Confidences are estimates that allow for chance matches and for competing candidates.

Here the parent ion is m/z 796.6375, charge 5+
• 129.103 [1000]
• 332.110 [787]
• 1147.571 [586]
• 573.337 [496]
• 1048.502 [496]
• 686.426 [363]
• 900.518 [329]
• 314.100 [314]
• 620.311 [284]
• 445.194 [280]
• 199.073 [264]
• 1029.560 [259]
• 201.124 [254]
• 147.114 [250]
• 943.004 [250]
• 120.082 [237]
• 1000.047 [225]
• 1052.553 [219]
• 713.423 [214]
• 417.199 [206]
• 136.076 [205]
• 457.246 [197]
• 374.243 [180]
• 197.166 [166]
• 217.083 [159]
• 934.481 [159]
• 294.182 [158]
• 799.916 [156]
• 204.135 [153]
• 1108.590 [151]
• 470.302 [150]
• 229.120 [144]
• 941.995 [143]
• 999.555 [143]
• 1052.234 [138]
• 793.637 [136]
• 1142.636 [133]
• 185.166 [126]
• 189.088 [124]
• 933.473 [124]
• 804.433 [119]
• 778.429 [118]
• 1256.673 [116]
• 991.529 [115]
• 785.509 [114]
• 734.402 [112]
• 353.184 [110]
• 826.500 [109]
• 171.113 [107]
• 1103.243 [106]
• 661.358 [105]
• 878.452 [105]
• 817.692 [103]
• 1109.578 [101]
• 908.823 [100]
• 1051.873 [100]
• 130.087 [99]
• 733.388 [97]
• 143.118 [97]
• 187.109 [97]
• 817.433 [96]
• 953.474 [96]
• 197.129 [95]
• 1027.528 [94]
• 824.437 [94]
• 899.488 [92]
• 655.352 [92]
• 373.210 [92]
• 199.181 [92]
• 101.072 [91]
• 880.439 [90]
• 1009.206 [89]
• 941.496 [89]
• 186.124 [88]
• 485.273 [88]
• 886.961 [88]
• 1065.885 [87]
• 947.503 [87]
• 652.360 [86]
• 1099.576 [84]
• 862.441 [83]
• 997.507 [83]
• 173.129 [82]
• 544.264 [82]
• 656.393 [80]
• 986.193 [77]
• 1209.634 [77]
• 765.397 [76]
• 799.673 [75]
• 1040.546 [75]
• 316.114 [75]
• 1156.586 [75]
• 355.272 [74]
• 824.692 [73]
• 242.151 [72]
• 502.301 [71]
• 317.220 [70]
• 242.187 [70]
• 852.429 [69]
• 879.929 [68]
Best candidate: KILDSVGIEADDDRLNKVISELNGKNIEDVIAQGIGK [secure]
Molecular formula: C171H292N48O60 | Theoretical neutral mass: 3978.1273 Da | Matched intensity: 41% | From protein: Large ribosomal subunit protein P2 (RPLP2, P05387) | Position in protein: 25-61 | Species: Homo sapiens | Stretches of unproven order: K1-I2, S5-V6, E9-K17, E21-L22, N23-K25, D29-V30
Peak identities: 101.07 = Imm-Q | 129.10 = y1-H2O | 130.09 = y1-NH3 | 147.11 = y1 | 186.12 = y2-H2O | 187.11 = y2-NH3 | 204.14 = y2 | 242.19 = b2 | 316.11 = int EAD | 317.22 = y3 | 355.27 = b3 | 374.24 = y4 | 470.30 = b4 | 485.27 = y5-NH3 | 502.30 = y5 | 573.34 = y6 | 620.31 = b12-NH3(2+) | 656.39 = b6 | 661.36 = b18(3+) | 686.43 = y7 | 713.42 = b7 | 778.43 = y15(2+) | 826.50 = b8 | 899.49 = y17(2+) | 900.52 = y9 | 933.47 = b17-NH3(2+) | 934.48 = y18-NH3(2+) | 942.00 = b17(2+) | 943.00 = y18(2+) | 991.53 = b18(2+) | 999.56 = y19(2+) | 1029.56 = y10 | 1051.87 = y29(3+) | 1108.59 = y31(3+) | 1142.64 = y11 | 1256.67 = y12

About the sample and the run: The analysed material came from Homo sapiens. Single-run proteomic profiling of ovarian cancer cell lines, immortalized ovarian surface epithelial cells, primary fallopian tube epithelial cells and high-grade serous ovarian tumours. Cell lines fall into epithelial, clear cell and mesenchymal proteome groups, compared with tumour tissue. Sample conditions: material: cell line; strain: OVCA433. The proteins underwent trypsin digestion. Spectra were acquired by HCD fragmentation.